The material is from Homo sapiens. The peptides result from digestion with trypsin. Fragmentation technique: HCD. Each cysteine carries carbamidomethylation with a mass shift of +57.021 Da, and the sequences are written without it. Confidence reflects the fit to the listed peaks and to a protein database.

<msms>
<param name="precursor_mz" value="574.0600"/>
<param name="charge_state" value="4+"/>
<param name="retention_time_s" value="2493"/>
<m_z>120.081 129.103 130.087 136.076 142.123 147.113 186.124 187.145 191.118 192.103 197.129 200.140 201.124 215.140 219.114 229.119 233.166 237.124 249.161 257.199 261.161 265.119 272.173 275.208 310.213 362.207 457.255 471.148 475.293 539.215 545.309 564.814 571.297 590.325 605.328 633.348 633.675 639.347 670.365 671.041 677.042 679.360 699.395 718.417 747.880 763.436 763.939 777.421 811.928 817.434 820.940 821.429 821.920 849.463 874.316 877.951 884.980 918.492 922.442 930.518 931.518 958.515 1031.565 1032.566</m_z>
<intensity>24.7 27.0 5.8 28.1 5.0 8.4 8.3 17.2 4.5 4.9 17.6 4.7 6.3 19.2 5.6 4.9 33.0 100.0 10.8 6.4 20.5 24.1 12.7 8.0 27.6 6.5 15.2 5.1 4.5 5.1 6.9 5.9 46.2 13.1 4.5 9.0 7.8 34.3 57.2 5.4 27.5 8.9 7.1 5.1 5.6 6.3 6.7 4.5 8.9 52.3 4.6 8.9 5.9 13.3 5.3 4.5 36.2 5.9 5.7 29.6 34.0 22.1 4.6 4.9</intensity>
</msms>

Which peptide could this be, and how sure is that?
1) TYIFAGDKFWRYNEVKKK, 99%

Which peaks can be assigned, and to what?
a2 at 237.124, y14++ at 884.980, y15+++ at 639.347, immonium Y at 136.076, y16+++ at 677.042, y1-H2O at 129.103, immonium F at 120.081, b2 at 265.119, y15++ at 958.515, y13++ at 849.463, y14+++ at 590.325, y6+++ at 249.161, y1 at 147.113, y2 at 275.208, y10++ at 699.395, y11++ isotope at 763.939, y2-H2O at 257.199, y11++ at 763.436, y1-NH3 at 130.087

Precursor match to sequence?
That is an error of +2.3 ppm, since the calculated m/z is 574.0587.